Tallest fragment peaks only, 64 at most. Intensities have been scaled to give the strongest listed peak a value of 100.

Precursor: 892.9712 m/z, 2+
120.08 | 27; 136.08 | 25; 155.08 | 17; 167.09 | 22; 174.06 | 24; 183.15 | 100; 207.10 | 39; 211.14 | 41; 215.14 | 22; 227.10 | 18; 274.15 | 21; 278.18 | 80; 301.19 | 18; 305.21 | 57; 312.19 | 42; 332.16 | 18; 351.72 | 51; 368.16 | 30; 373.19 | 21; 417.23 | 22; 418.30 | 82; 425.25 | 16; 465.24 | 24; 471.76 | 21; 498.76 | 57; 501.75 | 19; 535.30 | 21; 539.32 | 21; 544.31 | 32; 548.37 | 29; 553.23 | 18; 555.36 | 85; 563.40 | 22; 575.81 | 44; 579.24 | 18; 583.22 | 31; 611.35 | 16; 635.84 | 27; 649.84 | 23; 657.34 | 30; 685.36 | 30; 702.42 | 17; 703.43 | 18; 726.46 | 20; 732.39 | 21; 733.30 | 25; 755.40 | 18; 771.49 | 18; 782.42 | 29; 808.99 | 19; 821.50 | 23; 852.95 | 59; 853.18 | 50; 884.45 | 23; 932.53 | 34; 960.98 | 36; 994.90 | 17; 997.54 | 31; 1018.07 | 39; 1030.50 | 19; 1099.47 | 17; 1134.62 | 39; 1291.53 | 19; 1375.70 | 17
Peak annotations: 207.10 y(2); 417.23 y(4); 418.30 b(1); 555.36 b(2); 702.42 b(3); 575.81 b(7)(2+); 932.53 b(5)-CH4SO; 884.45 parent-NH3(2+); 120.08 imm(F); 305.21 cleaved tag
Candidate peptides:
  [+304.2071]-LHFFM[+15.9949]PGFAPLTS | 80%
  [+304.2071]-LHFFMP[+15.9949]GFAPLTS | 15%
Neutral mass: 1783.928 Da

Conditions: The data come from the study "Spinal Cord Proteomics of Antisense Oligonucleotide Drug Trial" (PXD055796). Organism: Homo sapiens. Conditions of this sample: run type: fraction series; material: spinal cord tissue; extract: high-pH reversed-phase peptide fraction; fraction: 56. The proteins underwent trypsin digestion. Acquisition details: instrument Orbitrap Astral, fragmentation HCD.